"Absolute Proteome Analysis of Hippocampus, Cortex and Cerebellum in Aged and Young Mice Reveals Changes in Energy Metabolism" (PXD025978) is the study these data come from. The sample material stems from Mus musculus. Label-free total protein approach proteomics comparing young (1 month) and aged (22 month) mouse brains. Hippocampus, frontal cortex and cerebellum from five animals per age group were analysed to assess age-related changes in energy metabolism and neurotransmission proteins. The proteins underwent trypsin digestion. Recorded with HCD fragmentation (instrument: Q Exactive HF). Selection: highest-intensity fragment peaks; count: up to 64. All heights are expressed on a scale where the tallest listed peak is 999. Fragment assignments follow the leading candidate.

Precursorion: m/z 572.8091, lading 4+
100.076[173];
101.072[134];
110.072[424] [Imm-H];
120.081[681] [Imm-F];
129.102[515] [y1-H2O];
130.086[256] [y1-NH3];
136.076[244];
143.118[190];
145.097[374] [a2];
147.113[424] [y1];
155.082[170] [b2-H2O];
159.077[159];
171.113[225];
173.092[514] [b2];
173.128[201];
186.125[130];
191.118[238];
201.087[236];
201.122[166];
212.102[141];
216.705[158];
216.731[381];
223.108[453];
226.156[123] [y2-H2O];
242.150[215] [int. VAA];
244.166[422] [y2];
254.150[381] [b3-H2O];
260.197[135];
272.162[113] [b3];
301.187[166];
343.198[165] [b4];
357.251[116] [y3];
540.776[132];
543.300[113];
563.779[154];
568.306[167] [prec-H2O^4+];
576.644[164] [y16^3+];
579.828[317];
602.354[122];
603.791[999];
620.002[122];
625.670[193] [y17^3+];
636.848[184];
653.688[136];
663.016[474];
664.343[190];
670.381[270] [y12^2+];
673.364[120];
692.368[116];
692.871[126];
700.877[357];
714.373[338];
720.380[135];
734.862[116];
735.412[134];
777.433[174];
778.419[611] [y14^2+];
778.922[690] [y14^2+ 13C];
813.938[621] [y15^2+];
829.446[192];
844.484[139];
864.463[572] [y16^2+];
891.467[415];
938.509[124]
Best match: ATVAAFTASEGHAHPRVVELPK [confident]
Modified residues: none
Molecular formula: C102H162N30O30
Monoisotopic mass: 2287.2073 Da
Explained intensity: 48%
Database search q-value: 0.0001
Neutral mass: 2287.207 Da
Residues the ladder does not order: A1-T2, S9-E10, G11-E19